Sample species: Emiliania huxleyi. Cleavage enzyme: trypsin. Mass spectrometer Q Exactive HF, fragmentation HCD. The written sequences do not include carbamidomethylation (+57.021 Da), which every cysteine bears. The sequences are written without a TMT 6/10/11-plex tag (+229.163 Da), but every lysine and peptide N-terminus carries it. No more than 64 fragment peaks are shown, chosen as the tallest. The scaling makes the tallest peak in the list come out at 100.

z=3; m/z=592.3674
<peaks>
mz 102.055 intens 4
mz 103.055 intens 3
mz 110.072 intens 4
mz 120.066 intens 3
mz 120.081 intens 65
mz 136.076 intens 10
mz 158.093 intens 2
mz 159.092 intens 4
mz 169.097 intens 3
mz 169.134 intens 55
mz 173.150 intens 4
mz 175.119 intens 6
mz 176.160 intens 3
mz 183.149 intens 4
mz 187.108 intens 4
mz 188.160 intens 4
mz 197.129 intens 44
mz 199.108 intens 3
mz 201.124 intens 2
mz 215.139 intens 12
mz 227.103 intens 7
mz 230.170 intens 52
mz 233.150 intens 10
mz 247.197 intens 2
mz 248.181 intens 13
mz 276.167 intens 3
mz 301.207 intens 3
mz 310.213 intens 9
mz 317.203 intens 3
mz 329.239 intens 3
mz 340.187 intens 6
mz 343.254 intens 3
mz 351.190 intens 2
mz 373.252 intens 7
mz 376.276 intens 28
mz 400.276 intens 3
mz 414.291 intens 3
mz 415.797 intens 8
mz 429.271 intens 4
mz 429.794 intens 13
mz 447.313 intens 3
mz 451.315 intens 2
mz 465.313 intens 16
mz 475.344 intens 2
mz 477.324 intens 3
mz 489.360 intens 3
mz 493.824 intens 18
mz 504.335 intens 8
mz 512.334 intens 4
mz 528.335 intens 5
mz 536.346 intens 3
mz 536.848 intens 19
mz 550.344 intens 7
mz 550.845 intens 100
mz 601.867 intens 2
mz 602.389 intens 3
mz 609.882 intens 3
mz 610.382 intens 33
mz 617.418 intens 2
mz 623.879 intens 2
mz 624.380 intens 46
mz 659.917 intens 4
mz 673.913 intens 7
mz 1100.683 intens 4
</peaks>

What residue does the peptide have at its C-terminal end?
Threonine, symbol T.

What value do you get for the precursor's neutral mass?
1774.080 Da; that is (m/z − 1.00728) times 3.

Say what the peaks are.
[(120.066, "y1 +T"), (233.150, "y2 +L"), (429.271, "y4 +PV"), (528.335, "y5 +V"), (373.252, "b3²⁺ +KGT"), (429.794, "b4²⁺ +L"), (465.313, "b5²⁺ +A"), (493.824, "b6²⁺ +G"), (1100.683, "b7 +N"), (550.845, "b7²⁺"), (624.380, "b8²⁺ +F"), (673.913, "b9²⁺ +V"), (102.055, "y1-H2O"), (215.139, "y2-H2O"), (169.134, "int(VP-CO)"), (197.129, "int(VP)"), (310.213, "int(PVL)"), (120.081, "imm(F)"), (230.170, "cleaved tag")]

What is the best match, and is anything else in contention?
KGTLAGNFVPVLT (prob. 99%)